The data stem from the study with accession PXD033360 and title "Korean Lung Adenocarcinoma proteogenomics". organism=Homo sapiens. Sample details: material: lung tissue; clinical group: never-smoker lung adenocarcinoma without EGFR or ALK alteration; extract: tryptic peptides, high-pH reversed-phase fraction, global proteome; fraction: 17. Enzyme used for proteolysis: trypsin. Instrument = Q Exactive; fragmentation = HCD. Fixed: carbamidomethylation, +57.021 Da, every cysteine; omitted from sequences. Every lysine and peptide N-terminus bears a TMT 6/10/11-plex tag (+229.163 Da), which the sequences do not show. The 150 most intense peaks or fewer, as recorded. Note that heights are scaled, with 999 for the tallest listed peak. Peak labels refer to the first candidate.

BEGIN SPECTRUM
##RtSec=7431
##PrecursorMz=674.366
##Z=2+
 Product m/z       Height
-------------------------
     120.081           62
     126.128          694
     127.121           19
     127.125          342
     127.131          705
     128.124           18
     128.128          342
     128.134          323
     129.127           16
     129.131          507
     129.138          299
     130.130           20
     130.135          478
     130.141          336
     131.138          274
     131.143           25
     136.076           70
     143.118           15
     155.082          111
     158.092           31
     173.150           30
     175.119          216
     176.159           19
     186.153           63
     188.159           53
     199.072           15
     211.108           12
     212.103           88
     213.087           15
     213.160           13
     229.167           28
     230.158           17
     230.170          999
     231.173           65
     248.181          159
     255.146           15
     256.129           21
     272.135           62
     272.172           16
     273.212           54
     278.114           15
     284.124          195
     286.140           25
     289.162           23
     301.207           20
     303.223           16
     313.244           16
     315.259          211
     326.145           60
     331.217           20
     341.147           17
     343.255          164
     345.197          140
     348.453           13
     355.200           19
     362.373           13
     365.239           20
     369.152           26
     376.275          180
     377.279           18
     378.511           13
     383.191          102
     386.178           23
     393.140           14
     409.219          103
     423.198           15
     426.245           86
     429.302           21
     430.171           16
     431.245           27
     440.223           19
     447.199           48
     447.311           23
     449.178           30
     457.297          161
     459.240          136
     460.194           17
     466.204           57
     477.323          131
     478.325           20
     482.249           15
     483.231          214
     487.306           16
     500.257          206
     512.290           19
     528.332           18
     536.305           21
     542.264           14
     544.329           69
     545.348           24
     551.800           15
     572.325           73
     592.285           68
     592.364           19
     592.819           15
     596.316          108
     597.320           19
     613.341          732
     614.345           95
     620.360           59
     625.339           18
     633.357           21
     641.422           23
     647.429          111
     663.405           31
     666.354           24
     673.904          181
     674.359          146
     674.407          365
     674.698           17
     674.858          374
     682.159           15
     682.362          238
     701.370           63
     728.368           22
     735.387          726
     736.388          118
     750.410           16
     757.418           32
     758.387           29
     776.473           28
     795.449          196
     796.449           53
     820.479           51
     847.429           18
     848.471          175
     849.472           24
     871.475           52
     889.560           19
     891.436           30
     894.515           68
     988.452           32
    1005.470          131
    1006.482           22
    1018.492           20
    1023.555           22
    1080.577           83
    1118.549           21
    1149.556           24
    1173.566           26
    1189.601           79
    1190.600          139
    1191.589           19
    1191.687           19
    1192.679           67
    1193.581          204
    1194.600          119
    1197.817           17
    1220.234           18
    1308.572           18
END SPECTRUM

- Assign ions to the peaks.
  y1+	175.119
y2+	289.162
y4+	500.257
y5+	613.341
y6+	728.368
y7+	891.436
y8+	1005.470
b1+	343.255
b2+	457.297
b3+	620.360
b4+	735.387
b5+	848.471
y1-NH3+	158.092
y2-NH3+	272.135
y3-NH3+	386.178
y4-H2O+	482.249
y4-NH3+	483.231
y5-NH3+	596.316
y8-NH3+	988.452
a1+	315.259
a2+	429.302
a3+	592.364
a5+	820.479
parent++	674.359
int PNN	326.145
int NYD	393.140
Y immonium	136.076
cleaved tag	230.170
tag reporter	126.128
tag reporter	127.121
tag reporter	127.125
tag reporter	127.131
tag reporter	128.124
tag reporter	128.128
tag reporter	128.134
tag reporter	129.127
tag reporter	129.131
tag reporter	129.138
tag reporter	130.130
tag reporter	130.135
tag reporter	130.141
tag reporter	131.138
tag reporter	131.143
cleaved tag isotope	231.173
y5-NH3+ isotope	597.320
y5+ isotope	614.345
b4+ isotope	736.388
b5+ isotope	849.472
y8+ isotope	1006.482

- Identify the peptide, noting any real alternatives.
  INYDLPNNR (confidence 99%)